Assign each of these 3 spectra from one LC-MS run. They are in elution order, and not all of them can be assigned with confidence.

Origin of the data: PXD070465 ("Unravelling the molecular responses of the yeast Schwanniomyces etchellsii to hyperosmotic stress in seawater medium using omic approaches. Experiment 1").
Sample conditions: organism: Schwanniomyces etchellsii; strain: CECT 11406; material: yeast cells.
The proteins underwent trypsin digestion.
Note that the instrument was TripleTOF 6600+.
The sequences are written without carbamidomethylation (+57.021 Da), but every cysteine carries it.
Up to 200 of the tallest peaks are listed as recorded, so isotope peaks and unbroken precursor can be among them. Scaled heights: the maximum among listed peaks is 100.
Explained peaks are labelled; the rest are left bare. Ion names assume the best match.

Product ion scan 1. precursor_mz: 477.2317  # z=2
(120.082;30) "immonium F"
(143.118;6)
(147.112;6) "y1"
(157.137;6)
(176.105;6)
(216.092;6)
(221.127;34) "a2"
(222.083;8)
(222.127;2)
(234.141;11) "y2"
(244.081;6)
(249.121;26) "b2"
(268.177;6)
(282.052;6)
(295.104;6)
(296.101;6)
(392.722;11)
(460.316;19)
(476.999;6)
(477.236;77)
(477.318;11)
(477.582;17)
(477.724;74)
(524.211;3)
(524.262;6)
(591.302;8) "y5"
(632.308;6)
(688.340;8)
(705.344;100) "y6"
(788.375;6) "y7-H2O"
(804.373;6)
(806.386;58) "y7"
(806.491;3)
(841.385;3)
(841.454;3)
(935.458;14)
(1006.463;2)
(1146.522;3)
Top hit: FTNEDLSK
P(correct): 0.85
Lower-ranked matches: none of these - 0.15
Modified residues: none
Error: -1.4 ppm
Explained intensity: 46%
Backbone bonds with an ion: 5 of 7

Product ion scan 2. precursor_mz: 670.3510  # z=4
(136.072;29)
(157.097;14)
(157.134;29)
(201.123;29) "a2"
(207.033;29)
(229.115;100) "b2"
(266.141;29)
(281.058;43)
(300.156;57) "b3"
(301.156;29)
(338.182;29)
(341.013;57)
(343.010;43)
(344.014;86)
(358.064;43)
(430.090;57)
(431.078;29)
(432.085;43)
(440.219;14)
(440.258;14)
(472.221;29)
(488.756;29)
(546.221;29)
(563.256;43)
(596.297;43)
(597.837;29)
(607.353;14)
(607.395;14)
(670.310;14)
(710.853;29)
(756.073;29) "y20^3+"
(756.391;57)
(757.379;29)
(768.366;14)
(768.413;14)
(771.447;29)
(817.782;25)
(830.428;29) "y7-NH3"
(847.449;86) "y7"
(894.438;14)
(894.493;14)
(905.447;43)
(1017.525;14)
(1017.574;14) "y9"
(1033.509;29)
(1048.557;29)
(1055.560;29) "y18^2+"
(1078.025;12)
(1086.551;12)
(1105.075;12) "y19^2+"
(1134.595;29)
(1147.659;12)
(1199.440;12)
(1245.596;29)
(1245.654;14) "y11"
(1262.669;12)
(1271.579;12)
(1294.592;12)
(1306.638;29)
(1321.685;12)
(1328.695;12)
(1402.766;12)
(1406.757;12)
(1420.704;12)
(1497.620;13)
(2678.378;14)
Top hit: LDAIGVLSHINNWNNGIQSDLEKK
P(correct): 0.80
Lower-ranked matches: none of these - 0.20

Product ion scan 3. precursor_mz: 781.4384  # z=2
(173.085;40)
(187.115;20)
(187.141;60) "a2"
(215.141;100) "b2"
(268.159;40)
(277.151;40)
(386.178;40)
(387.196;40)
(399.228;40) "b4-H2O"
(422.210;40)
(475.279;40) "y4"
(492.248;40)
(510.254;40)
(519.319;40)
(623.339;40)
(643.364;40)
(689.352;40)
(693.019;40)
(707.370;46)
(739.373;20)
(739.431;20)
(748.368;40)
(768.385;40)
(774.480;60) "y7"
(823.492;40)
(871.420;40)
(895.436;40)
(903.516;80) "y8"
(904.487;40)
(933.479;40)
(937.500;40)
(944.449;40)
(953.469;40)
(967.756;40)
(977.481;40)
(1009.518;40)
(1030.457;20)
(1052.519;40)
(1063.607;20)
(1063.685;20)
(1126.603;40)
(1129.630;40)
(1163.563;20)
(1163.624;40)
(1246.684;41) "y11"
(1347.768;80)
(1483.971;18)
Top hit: TLTTELETVVSQLK
P(correct): 0.80
Lower-ranked matches: none of these - 0.20